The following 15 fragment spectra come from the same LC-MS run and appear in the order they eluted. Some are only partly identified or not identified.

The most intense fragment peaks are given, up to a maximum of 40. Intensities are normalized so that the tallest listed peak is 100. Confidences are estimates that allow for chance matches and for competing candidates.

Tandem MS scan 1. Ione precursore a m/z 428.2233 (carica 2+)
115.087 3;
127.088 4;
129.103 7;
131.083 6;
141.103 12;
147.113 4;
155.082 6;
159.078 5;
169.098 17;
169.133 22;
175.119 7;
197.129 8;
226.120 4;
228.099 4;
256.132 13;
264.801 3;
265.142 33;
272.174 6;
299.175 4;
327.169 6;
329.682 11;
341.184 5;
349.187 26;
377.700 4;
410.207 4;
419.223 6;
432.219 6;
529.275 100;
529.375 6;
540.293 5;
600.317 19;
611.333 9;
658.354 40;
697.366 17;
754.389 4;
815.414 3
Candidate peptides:
1. TGPAPAGER (confident, 99%)
PTMs: none | Chemical formula: C35H58N12O13 | Precursor neutral mass: 854.432 Da | Order not shown by the fragments: A6-E8
Peak identities:
115.087 3 ?;
127.088 4 int GP-28;
129.103 7 ?;
131.083 6 a2;
141.103 12 int PA-28;
147.113 4 ?;
155.082 6 int GP;
159.078 5 b2;
169.098 17 int PA;
169.133 22 ?;
175.119 7 y1;
197.129 8 ?;
226.120 4 int GPA;
228.099 4 ?;
256.132 13 b3;
264.801 3 ?;
265.142 33 y5(2+);
272.174 6 ?;
299.175 4 a4;
327.169 6 b4;
329.682 11 ?;
341.184 5 ?;
349.187 26 y7(2+);
377.700 4 y8(2+);
410.207 4 ?;
419.223 6 prec-18(2+);
432.219 6 y4;
529.275 100 y5;
529.375 6 ?;
540.293 5 ?;
600.317 19 y6;
611.333 9 ?;
658.354 40 ?;
697.366 17 y7;
754.389 4 y8;
815.414 3 ?

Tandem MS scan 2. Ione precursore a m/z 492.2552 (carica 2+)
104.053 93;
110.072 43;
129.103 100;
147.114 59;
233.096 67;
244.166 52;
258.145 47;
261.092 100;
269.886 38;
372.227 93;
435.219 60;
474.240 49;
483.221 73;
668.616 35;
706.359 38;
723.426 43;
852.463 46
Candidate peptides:
1. MEITHPQK (confident, 98%)
PTMs: none | Chemical formula: C42H70N12O13S | Precursor neutral mass: 982.496 Da | Order not shown by the fragments: I3-H5, P6-Q7
Peak identities:
104.053 93 immonium M;
110.072 43 immonium H;
129.103 100 y1-18;
147.114 59 y1;
233.096 67 a2;
244.166 52 ?;
258.145 47 y2-17;
261.092 100 b2;
269.886 38 ?;
372.227 93 y3;
435.219 60 ?;
474.240 49 ?;
483.221 73 ?;
668.616 35 ?;
706.359 38 ?;
723.426 43 y6;
852.463 46 y7

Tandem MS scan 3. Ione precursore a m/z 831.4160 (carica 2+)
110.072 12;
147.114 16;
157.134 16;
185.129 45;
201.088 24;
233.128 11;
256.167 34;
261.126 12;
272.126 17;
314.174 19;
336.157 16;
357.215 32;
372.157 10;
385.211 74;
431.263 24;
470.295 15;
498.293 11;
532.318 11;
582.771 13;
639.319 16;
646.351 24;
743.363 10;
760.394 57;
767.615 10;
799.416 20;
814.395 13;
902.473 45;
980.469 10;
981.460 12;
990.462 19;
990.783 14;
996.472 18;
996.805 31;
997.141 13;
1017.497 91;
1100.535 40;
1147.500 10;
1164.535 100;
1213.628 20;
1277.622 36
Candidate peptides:
1. LAAEIM(ox)DAANNTGGAVK (confident, 99%)
PTMs: oxidation on M6 | Chemical formula: C68H116N20O26S | Precursor neutral mass: 1660.817 Da | Order not shown by the fragments: L1-A2, N11-T12, G13-V16
Peak identities:
110.072 12 ?;
147.114 16 y1;
157.134 16 a2;
185.129 45 b2;
201.088 24 int AE;
233.128 11 ?;
256.167 34 b3;
261.126 12 int IM(ox);
272.126 17 int AAE;
314.174 19 int AEI;
336.157 16 ?;
357.215 32 y4-17;
372.157 10 ?;
385.211 74 b4;
431.263 24 y5;
470.295 15 ?;
498.293 11 b5;
532.318 11 ?;
582.771 13 y12(2+);
639.319 16 y13(2+);
646.351 24 y7;
743.363 10 y8-17;
760.394 57 y8;
767.615 10 ?;
799.416 20 prec-64(2+);
814.395 13 ?;
902.473 45 y10;
980.469 10 ?;
981.460 12 ?;
990.462 19 ?;
990.783 14 ?;
996.472 18 ?;
996.805 31 ?;
997.141 13 ?;
1017.497 91 y11;
1100.535 40 y12-64;
1147.500 10 y12-17;
1164.535 100 y12;
1213.628 20 y13-64;
1277.622 36 y13

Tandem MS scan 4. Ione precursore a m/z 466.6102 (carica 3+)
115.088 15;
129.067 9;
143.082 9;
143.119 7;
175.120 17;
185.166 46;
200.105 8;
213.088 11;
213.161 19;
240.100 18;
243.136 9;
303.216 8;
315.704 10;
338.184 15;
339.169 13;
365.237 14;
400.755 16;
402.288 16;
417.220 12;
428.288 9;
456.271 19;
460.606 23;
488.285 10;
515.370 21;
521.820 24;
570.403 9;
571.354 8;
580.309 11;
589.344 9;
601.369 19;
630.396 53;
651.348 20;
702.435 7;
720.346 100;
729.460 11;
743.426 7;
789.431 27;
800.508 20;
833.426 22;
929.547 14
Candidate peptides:
1. QQVLEAVDIVKR (confident, 99%)
PTMs: none | Chemical formula: C61H108N18O19 | Precursor neutral mass: 1396.809 Da | Order not shown by the fragments: none
Peak identities:
115.088 15 ?;
129.067 9 ?;
143.082 9 ?;
143.119 7 ?;
175.120 17 y1;
185.166 46 int VL-28;
200.105 8 ?;
213.088 11 ?;
213.161 19 int VL;
240.100 18 b2-17;
243.136 9 int LE;
303.216 8 y2;
315.704 10 y5(2+);
338.184 15 b3-18;
339.169 13 b3-17;
365.237 14 y6(2+);
400.755 16 y7(2+);
402.288 16 y3;
417.220 12 ?;
428.288 9 ?;
456.271 19 y8-18(2+);
460.606 23 prec-18(3+);
488.285 10 ?;
515.370 21 y4;
521.820 24 y9(2+);
570.403 9 ?;
571.354 8 y10(2+);
580.309 11 b5-18;
589.344 9 ?;
601.369 19 ?;
630.396 53 y5;
651.348 20 b6-18;
702.435 7 ?;
720.346 100 ?;
729.460 11 y6;
743.426 7 ?;
789.431 27 ?;
800.508 20 y7;
833.426 22 ?;
929.547 14 y8

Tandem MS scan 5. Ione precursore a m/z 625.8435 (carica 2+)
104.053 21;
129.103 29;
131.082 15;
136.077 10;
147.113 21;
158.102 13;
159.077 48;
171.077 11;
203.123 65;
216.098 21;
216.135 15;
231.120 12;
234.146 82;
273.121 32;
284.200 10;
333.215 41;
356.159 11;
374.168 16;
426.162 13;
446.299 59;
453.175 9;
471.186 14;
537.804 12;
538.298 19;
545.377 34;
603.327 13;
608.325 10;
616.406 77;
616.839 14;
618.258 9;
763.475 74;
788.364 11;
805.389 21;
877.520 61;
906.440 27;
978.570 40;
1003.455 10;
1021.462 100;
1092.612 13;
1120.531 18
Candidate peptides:
1. TGNTNFAVLVSK (confident, 99%)
PTMs: none | Chemical formula: C55H91N15O18 | Precursor neutral mass: 1249.672 Da | Order not shown by the fragments: T1-G2, A7-V8
Peak identities:
104.053 21 ?;
129.103 29 y1-18;
131.082 15 a2;
136.077 10 ?;
147.113 21 y1;
158.102 13 ?;
159.077 48 b2;
171.077 11 ?;
203.123 65 ?;
216.098 21 int NT;
216.135 15 y2-18;
231.120 12 ?;
234.146 82 y2;
273.121 32 b3;
284.200 10 int AVL;
333.215 41 y3;
356.159 11 b4-18;
374.168 16 b4;
426.162 13 ?;
446.299 59 y4;
453.175 9 ?;
471.186 14 b5-17;
537.804 12 y10-18(2+);
538.298 19 y10-17(2+);
545.377 34 ?;
603.327 13 ?;
608.325 10 ?;
616.406 77 y6;
616.839 14 prec-18(2+);
618.258 9 b6-17;
763.475 74 y7;
788.364 11 b8-17;
805.389 21 b8;
877.520 61 y8;
906.440 27 ?;
978.570 40 y9;
1003.455 10 ?;
1021.462 100 ?;
1092.612 13 y10;
1120.531 18 ?
Probable co-eluting peptide: MVDTSDEWIR, 2+, precursor 626.29. Ions: b2 231.120, y4 603.327, y7 906.440, y8 1021.462, y9 1120.531

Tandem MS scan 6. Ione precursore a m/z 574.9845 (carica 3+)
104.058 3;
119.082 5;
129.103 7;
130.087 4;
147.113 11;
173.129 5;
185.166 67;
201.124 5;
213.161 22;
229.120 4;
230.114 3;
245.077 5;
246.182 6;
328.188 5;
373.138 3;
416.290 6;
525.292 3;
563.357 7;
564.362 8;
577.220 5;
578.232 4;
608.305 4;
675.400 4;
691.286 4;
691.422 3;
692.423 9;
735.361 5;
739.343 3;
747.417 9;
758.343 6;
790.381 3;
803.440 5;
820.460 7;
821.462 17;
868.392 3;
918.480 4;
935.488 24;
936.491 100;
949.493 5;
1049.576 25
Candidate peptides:
1. TQDEIQKLTDKYIK (possible, 60%)
Precursor neutral mass: 1721.932 Da
Peak identities:
104.058 3 ?;
119.082 5 ?;
129.103 7 y1-18;
130.087 4 y1-17;
147.113 11 y1;
173.129 5 ?;
185.166 67 ?;
201.124 5 ?;
213.161 22 ?;
229.120 4 ?;
230.114 3 b2;
245.077 5 ?;
246.182 6 ?;
328.188 5 ?;
373.138 3 ?;
416.290 6 ?;
525.292 3 ?;
563.357 7 ?;
564.362 8 ?;
577.220 5 ?;
578.232 4 ?;
608.305 4 ?;
675.400 4 ?;
691.286 4 ?;
691.422 3 ?;
692.423 9 ?;
735.361 5 ?;
739.343 3 ?;
747.417 9 y12(2+);
758.343 6 ?;
790.381 3 ?;
803.440 5 ?;
820.460 7 ?;
821.462 17 ?;
868.392 3 ?;
918.480 4 ?;
935.488 24 ?;
936.491 100 ?;
949.493 5 ?;
1049.576 25 ?

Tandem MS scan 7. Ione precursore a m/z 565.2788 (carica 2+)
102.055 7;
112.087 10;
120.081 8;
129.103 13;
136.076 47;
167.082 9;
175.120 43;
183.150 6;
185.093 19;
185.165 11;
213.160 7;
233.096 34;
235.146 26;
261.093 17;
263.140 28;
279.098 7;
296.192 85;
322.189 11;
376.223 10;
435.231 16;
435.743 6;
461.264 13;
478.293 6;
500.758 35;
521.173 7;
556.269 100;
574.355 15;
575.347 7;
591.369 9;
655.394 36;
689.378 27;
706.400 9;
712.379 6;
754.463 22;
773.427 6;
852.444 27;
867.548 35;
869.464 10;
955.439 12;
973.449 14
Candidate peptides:
1. EMYDIFRR (confident, 99%)
PTMs: none | Chemical formula: C50H76N14O14S | Precursor neutral mass: 1128.543 Da | Order not shown by the fragments: F6-R7
Peak identities:
102.055 7 a1;
112.087 10 immonium R-17;
120.081 8 immonium F;
129.103 13 ?;
136.076 47 immonium Y;
167.082 9 ?;
175.120 43 y1;
183.150 6 ?;
185.093 19 ?;
185.165 11 ?;
213.160 7 ?;
233.096 34 a2;
235.146 26 ?;
261.093 17 b2;
263.140 28 ?;
279.098 7 int YD;
296.192 85 y4(2+);
322.189 11 ?;
376.223 10 ?;
435.231 16 y6(2+);
435.743 6 ?;
461.264 13 y3-17;
478.293 6 y3;
500.758 35 y7(2+);
521.173 7 b4-18;
556.269 100 prec-18(2+);
574.355 15 y4-17;
575.347 7 ?;
591.369 9 y4;
655.394 36 ?;
689.378 27 y5-17;
706.400 9 y5;
712.379 6 ?;
754.463 22 ?;
773.427 6 ?;
852.444 27 y6-17;
867.548 35 ?;
869.464 10 y6;
955.439 12 b7;
973.449 14 ?

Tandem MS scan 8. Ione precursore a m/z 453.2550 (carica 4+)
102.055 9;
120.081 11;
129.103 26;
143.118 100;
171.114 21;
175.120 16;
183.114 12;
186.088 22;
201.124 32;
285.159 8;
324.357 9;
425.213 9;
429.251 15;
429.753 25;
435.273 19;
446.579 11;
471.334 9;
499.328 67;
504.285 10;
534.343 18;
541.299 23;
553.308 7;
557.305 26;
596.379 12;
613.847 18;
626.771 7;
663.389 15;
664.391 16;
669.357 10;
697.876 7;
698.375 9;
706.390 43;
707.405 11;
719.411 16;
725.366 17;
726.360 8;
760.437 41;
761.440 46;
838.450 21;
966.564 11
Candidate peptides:
1. GIEVGQIFKLGDKYSR (confident, 99%)
PTMs: none | Chemical formula: C82H132N22O24 | Precursor neutral mass: 1808.991 Da | Order not shown by the fragments: G1-I2, G5-Q6, F8-K9, G11-D12, Y14-S15
Peak identities:
102.055 9 immonium E;
120.081 11 immonium F;
129.103 26 ?;
143.118 100 a2;
171.114 21 b2;
175.120 16 y1;
183.114 12 ?;
186.088 22 ?;
201.124 32 ?;
285.159 8 int VGQ;
324.357 9 ?;
425.213 9 y3;
429.251 15 ?;
429.753 25 ?;
435.273 19 ?;
446.579 11 ?;
471.334 9 ?;
499.328 67 ?;
504.285 10 y13(3+);
534.343 18 ?;
541.299 23 ?;
553.308 7 y4;
557.305 26 y9(2+);
596.379 12 ?;
613.847 18 y10(2+);
626.771 7 ?;
663.389 15 ?;
664.391 16 ?;
669.357 10 y11-17(2+);
697.876 7 y12-17(2+);
698.375 9 y12-17(2+)+i;
706.390 43 y12(2+);
707.405 11 ?;
719.411 16 ?;
725.366 17 y6;
726.360 8 ?;
760.437 41 ?;
761.440 46 ?;
838.450 21 y7;
966.564 11 ?
Probable co-eluting peptide: KLSGLPPEVFLR, 3+, precursor 452.61. Ions: y3 435.273, b5 499.328, y4 534.343, b6 596.379, y6 760.437

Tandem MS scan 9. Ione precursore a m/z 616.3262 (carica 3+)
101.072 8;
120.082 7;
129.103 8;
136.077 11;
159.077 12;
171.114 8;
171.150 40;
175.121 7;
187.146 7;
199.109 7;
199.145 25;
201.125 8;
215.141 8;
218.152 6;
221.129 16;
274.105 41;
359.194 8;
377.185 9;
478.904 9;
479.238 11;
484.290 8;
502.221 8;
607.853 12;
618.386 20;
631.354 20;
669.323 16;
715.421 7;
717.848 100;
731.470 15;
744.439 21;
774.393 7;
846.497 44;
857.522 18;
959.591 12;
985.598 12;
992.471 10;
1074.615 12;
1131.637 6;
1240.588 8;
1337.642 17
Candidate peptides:
1. VVITPPTFSMYEVHAR (probable, 90%)
PTMs: none | Chemical formula: C85H131N21O23S | Precursor neutral mass: 1845.957 Da | Order not shown by the fragments: I3-T4, T7-F8, S9-M10, Y11-A15
Peak identities:
101.072 8 ?;
120.082 7 immonium F;
129.103 8 ?;
136.077 11 immonium Y;
159.077 12 ?;
171.114 8 ?;
171.150 40 a2;
175.121 7 y1;
187.146 7 ?;
199.109 7 ?;
199.145 25 b2;
201.125 8 ?;
215.141 8 ?;
218.152 6 ?;
221.129 16 ?;
274.105 41 ?;
359.194 8 ?;
377.185 9 ?;
478.904 9 ?;
479.238 11 ?;
484.290 8 ?;
502.221 8 ?;
607.853 12 ?;
618.386 20 ?;
631.354 20 ?;
669.323 16 y11(2+);
715.421 7 ?;
717.848 100 y12(2+);
731.470 15 ?;
744.439 21 ?;
774.393 7 y6;
846.497 44 ?;
857.522 18 ?;
959.591 12 ?;
985.598 12 ?;
992.471 10 y8;
1074.615 12 ?;
1131.637 6 ?;
1240.588 8 y10;
1337.642 17 y11

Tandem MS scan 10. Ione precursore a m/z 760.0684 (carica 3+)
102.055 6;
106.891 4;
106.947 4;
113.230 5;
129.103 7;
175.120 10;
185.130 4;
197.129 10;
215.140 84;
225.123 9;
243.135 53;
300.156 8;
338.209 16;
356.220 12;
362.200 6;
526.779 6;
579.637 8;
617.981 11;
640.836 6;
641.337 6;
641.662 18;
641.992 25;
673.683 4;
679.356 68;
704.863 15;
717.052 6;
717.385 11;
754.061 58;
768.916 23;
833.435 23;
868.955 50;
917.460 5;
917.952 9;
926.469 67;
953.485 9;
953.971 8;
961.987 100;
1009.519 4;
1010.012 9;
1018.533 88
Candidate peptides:
1. EILADAEKQVETVETQYRR (confident, 99%)
PTMs: none | Chemical formula: C97H160N28O35 | Precursor neutral mass: 2277.183 Da | Order not shown by the fragments: V10-E11, T12-E14, T15-R18
Peak identities:
102.055 6 a1;
106.891 4 ?;
106.947 4 ?;
113.230 5 ?;
129.103 7 ?;
175.120 10 y1;
185.130 4 int LA;
197.129 10 ?;
215.140 84 a2;
225.123 9 b2-18;
243.135 53 b2;
300.156 8 int LAD;
338.209 16 b3-18;
356.220 12 b3;
362.200 6 y5(2+);
526.779 6 y8(2+);
579.637 8 ?;
617.981 11 ?;
640.836 6 y10(2+);
641.337 6 y10(2+)+i;
641.662 18 y16(3+);
641.992 25 y16(3+)+i;
673.683 4 ?;
679.356 68 y17(3+);
704.863 15 y11(2+);
717.052 6 y18(3+);
717.385 11 y18(3+)+i;
754.061 58 prec-18(3+);
768.916 23 y12(2+);
833.435 23 y13(2+);
868.955 50 y14(2+);
917.460 5 y15-18(2+);
917.952 9 y15-17(2+);
926.469 67 y15(2+);
953.485 9 ?;
953.971 8 ?;
961.987 100 y16(2+);
1009.519 4 y17-18(2+);
1010.012 9 y17-17(2+);
1018.533 88 y17(2+)

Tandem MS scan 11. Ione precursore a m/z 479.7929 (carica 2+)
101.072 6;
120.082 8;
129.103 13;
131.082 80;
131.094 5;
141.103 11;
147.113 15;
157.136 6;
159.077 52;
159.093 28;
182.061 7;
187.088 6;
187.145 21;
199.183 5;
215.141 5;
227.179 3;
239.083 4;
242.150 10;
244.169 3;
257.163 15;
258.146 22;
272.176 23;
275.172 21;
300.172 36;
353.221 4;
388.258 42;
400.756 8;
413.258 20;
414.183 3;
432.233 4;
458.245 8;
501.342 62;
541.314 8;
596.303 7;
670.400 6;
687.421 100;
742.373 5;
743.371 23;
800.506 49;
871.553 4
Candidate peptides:
1. SALWLLQK (confident, 99%)
PTMs: none | Chemical formula: C46H75N11O11 | Precursor neutral mass: 957.571 Da | Order not shown by the fragments: none
Peak identities:
101.072 6 immonium Q;
120.082 8 ?;
129.103 13 y1-18;
131.082 80 a2;
131.094 5 ?;
141.103 11 ?;
147.113 15 y1;
157.136 6 ?;
159.077 52 b2;
159.093 28 immonium W;
182.061 7 ?;
187.088 6 ?;
187.145 21 ?;
199.183 5 ?;
215.141 5 ?;
227.179 3 ?;
239.083 4 ?;
242.150 10 int LQ;
244.169 3 a3;
257.163 15 y2-18;
258.146 22 y2-17;
272.176 23 int LW-28;
275.172 21 y2;
300.172 36 int LW;
353.221 4 ?;
388.258 42 y3;
400.756 8 y6(2+);
413.258 20 int LWL;
414.183 3 ?;
432.233 4 ?;
458.245 8 b4;
501.342 62 y4;
541.314 8 int WLLQ;
596.303 7 ?;
670.400 6 y5-17;
687.421 100 y5;
742.373 5 ?;
743.371 23 ?;
800.506 49 y6;
871.553 4 y7

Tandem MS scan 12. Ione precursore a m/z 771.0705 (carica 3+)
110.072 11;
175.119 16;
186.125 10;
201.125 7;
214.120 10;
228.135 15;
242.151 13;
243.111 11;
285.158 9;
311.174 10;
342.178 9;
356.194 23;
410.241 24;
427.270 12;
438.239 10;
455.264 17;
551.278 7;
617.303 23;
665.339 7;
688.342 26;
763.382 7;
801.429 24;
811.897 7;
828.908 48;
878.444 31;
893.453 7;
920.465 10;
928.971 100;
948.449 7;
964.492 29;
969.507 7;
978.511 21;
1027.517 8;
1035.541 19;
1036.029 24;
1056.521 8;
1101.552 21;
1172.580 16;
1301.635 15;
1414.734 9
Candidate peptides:
1. AGLNVTVNQLEAHYLAGGNVDR (confident, 99%)
PTMs: none | Chemical formula: C99H159N31O33 | Precursor neutral mass: 2310.190 Da | Order not shown by the fragments: A1-L3, N8-Q9, G17-D21
Peak identities:
110.072 11 immonium H;
175.119 16 y1;
186.125 10 int NV-28;
201.125 7 int VT;
214.120 10 int NV;
228.135 15 int LN;
242.151 13 b3;
243.111 11 int NQ;
285.158 9 int GLN;
311.174 10 ?;
342.178 9 int VNQ;
356.194 23 b4;
410.241 24 ?;
427.270 12 a5;
438.239 10 b5-17;
455.264 17 b5;
551.278 7 y10(2+);
617.303 23 y6;
665.339 7 ?;
688.342 26 y7;
763.382 7 y14-17(2+);
801.429 24 y8;
811.897 7 ?;
828.908 48 y15(2+);
878.444 31 y16(2+);
893.453 7 ?;
920.465 10 y17-17(2+);
928.971 100 y17(2+);
948.449 7 ?;
964.492 29 y9;
969.507 7 y18-18(2+);
978.511 21 y18(2+);
1027.517 8 ?;
1035.541 19 y19(2+);
1036.029 24 ?;
1056.521 8 ?;
1101.552 21 y10;
1172.580 16 y11;
1301.635 15 y12;
1414.734 9 y13

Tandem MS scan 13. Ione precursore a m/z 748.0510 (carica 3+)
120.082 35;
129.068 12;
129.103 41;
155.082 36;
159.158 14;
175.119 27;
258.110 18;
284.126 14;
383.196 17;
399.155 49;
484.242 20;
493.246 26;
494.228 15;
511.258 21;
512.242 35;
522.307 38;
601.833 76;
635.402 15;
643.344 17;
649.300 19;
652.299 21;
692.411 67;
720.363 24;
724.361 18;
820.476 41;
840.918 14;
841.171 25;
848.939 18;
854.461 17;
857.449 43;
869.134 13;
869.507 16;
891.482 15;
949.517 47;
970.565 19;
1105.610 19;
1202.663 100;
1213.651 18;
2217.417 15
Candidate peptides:
1. SSTPGVPGEDLPGVEQGISFLR (probable, 90%)
PTMs: none | Chemical formula: C98H156N26O34 | Precursor neutral mass: 2241.131 Da | Order not shown by the fragments: S1-V6, P7-L11, G13-V14, G17-I18, S19-L21
Peak identities:
120.082 35 immonium F;
129.068 12 ?;
129.103 41 ?;
155.082 36 int PG;
159.158 14 ?;
175.119 27 y1;
258.110 18 b3-18;
284.126 14 int PGE;
383.196 17 int VPGE;
399.155 49 int PGED;
484.242 20 ?;
493.246 26 ?;
494.228 15 ?;
511.258 21 b6-18;
512.242 35 int PGEDL;
522.307 38 y4;
601.833 76 y11(2+);
635.402 15 ?;
643.344 17 ?;
649.300 19 ?;
652.299 21 ?;
692.411 67 y6;
720.363 24 ?;
724.361 18 ?;
820.476 41 y7;
840.918 14 ?;
841.171 25 ?;
848.939 18 y16-17(2+);
854.461 17 ?;
857.449 43 y16(2+);
869.134 13 ?;
869.507 16 ?;
891.482 15 ?;
949.517 47 y8;
970.565 19 ?;
1105.610 19 y10;
1202.663 100 y11;
1213.651 18 ?;
2217.417 15 ?

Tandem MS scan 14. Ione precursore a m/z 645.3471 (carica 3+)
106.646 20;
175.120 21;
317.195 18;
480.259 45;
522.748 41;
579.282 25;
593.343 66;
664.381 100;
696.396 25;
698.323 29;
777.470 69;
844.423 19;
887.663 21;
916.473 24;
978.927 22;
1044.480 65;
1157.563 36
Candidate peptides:
1. EAVREMAQELLALYAAR (probable, 90%)
PTMs: none | Chemical formula: C84H140N24O26S | Precursor neutral mass: 1933.019 Da | Order not shown by the fragments: E1-E9
Peak identities:
106.646 20 ?;
175.120 21 y1;
317.195 18 y3;
480.259 45 y4;
522.748 41 b9(2+);
579.282 25 b10(2+);
593.343 66 y5;
664.381 100 y6;
696.396 25 ?;
698.323 29 b6-18;
777.470 69 y7;
844.423 19 ?;
887.663 21 ?;
916.473 24 ?;
978.927 22 ?;
1044.480 65 b9;
1157.563 36 b10

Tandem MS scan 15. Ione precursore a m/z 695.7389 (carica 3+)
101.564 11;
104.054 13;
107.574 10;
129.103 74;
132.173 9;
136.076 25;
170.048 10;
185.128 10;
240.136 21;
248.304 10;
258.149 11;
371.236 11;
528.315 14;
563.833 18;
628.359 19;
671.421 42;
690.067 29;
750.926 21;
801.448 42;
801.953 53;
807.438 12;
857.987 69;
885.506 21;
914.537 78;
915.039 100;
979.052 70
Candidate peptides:
1. KEILTLEEIVRVVEASTR (probable, 90%)
PTMs: none | Chemical formula: C91H161N25O30 | Precursor neutral mass: 2084.195 Da | Order not shown by the fragments: L6-R18
Peak identities:
101.564 11 ?;
104.054 13 ?;
107.574 10 ?;
129.103 74 ?;
132.173 9 ?;
136.076 25 ?;
170.048 10 ?;
185.128 10 ?;
240.136 21 b2-18;
248.304 10 ?;
258.149 11 b2;
371.236 11 ?;
528.315 14 ?;
563.833 18 ?;
628.359 19 ?;
671.421 42 ?;
690.067 29 prec-17(3+);
750.926 21 y13(2+);
801.448 42 y14(2+);
801.953 53 y14(2+)+i;
807.438 12 ?;
857.987 69 y15(2+);
885.506 21 ?;
914.537 78 y16(2+);
915.039 100 y16(2+)+i;
979.052 70 y17(2+)

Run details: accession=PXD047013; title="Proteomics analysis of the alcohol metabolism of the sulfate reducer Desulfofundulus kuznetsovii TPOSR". The biological source of the sample is Desulfofundulus sp. TPOSR. Recorded for this sample: strain: TPOSR (DSM 110707); genome: GCF_011393055.1; material: cells; treatment: lactate (20 mM) as electron donor; time: mid-exponential phase. Digest: trypsin. Mass spectrometer: Orbitrap Exploris 480. Fragmentation method: HCD.